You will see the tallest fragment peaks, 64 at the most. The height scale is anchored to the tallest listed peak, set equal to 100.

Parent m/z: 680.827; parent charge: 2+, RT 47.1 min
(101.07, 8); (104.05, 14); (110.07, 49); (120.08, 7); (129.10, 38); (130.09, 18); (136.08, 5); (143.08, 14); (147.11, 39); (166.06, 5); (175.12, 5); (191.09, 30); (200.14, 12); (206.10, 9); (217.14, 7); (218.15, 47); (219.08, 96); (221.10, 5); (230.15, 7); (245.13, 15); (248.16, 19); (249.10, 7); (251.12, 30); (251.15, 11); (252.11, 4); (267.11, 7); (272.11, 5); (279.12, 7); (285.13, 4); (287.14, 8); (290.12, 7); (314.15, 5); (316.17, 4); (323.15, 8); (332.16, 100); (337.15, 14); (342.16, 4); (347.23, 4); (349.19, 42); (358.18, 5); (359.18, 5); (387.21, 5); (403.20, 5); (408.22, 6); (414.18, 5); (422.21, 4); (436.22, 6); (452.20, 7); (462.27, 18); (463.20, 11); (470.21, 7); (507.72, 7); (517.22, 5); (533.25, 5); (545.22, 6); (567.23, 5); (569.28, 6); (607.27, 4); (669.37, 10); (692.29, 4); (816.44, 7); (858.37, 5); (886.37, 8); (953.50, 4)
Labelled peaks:
y1: 147.11
y2: 248.16
y3: 347.23
y6: 669.37
y7: 816.44
y8: 953.50
b2: 279.12
b4: 545.22
b5: 692.29
b7: 886.37
b8^2+: 507.72
y1-H2O: 129.10
y1-NH3: 130.09
y2-H2O: 230.15
a2: 251.12
a4: 517.22
a7: 858.37
internal-GHQ: 323.15
internal-HFG: 342.16
internal-FEH: 414.18
internal-GHQV: 422.21
internal-FGHQ: 470.21
imm(Q): 101.07
imm(M): 104.05
imm(H): 110.07
imm(F): 120.08
Peptide: MFEHFGHQVTK
Confidence: 0.99
Modified residues: none
Calculated mass: 1359.6394 Da
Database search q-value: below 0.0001
Observed mass: 1359.639 Da

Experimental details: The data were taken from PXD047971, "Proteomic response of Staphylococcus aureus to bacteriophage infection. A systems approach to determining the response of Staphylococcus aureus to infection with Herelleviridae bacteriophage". Origin (species): Staphylococcus aureus. Sample conditions: strain: SA191REV (sequence type 239); material: cells; medium: LB. The sample was digested using trypsin. Data were collected on Q Exactive HF.